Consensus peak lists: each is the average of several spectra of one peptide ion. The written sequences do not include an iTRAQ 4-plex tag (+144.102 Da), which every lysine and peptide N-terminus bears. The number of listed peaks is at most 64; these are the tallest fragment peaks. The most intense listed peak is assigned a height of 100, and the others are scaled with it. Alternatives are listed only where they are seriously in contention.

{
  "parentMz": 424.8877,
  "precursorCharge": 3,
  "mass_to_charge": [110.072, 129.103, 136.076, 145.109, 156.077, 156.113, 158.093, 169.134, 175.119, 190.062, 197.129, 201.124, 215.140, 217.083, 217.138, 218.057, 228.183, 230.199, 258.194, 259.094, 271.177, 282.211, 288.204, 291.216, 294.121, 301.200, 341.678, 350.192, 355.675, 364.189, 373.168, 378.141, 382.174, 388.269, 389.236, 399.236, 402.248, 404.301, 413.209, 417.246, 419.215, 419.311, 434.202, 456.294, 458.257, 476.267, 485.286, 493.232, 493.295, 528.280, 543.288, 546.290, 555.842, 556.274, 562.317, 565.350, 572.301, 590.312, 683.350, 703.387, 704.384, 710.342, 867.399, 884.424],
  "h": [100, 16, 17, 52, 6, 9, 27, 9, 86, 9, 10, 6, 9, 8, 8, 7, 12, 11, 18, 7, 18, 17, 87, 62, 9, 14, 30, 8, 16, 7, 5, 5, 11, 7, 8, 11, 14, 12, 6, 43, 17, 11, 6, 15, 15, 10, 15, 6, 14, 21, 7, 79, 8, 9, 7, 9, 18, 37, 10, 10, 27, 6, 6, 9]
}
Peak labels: 175.119 is y1 +R, 288.204 is y2 +L, 417.246 is y3 +E, 546.290 is y4 +E, 683.350 is y5 +H, 884.424 is y7 +SN, 258.194 is b1 +I, 389.236 is b2 +M, 476.267 is b3 +S, 590.312 is b4 +N, 364.189 is b5^2 +H, 493.232 is b7^2 +EE, 158.093 is y1-NH3, 271.177 is y2-NH3, 399.236 is y3-H2O, 528.280 is y4-H2O, 867.399 is y7-NH3, 434.202 is y7-NH3^2, 458.257 is b3-H2O, 572.301 is b4-H2O, 710.342 is b5-NH3, 355.675 is b5-NH3^2, 230.199 is a1, 562.317 is a4, 419.215 is precursor-NH3^3, 259.094 is internal EE, 110.072 is immonium H, 145.109 is intact tag
Likeliest peptide: IMSNHEELR
Match confidence: 99%
Modified residues: only the fixed ones | Chemical formula: C50[13C]3H89N16[15N]O17S | Intensity explained: 62%

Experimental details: Source organism: Plasmodium falciparum. Precursors were fragmented using HCD.